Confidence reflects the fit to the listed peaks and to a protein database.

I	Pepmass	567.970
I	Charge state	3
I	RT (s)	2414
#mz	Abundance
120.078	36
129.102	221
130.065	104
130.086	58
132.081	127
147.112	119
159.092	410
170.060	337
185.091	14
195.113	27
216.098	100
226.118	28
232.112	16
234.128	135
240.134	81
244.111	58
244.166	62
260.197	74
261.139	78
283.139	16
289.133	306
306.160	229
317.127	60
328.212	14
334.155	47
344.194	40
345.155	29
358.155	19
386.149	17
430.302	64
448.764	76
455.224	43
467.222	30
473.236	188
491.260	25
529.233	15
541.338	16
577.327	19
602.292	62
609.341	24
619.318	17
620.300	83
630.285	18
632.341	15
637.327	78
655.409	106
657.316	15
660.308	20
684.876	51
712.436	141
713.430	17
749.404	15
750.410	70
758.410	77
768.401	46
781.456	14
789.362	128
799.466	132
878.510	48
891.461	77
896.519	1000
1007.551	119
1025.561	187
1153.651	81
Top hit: WFSQKEPSGPQGIIK
Assignment confidence: 99%
Elemental formula: C79H120N20O22; Theoretical neutral mass: 1700.8886 Da; Explained intensity: 65%; Bond coverage: 11 of 14; Protein match: IMP-specific 5'-nucleotidase 1 (SMACR_05391, A0A8S8ZNF0); Residues: 367-381; Organism: Sordaria macrospora; Observed mass: 1700.888 Da
Interpreted peaks: 147.112 y1, 260.197 y2, 430.302 y4, 655.409 y6, 328.212 y6++, 712.436 y7, 799.466 y8, 896.519 y9, 448.764 y9++, 1025.561 y10, 1153.651 y11, 577.327 y11++, 684.876 y13++, 758.410 y14++, 334.155 b2, 129.102 y1-H2O, 130.086 y1-NH3, 541.338 y5-NH3, 781.456 y8-H2O, 878.510 y9-H2O, 1007.551 y10-H2O, 749.404 y14-H2O++, 660.308 b5-NH3, 789.362 b6-NH3, 306.160 a2, 185.091 internal-PS, 216.098 internal-SQ, 226.118 internal-PQ, 283.139 internal-GPQ, 344.194 internal-SQK, 467.222 internal-PSGPQ, 473.236 internal-SQKE, 491.260 internal-FSQK, 159.092 imm(W)

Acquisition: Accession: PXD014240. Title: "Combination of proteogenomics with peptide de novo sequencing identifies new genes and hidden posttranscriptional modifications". Sample species: Sordaria macrospora. Sample conditions: strain: R19027 (wild type); genotype: wild type; genome: PRJNA391581; material: mycelium; time: 7 days; medium: BMM liquid medium; method: trypsin digestion, pH 8. Enzyme: trypsin.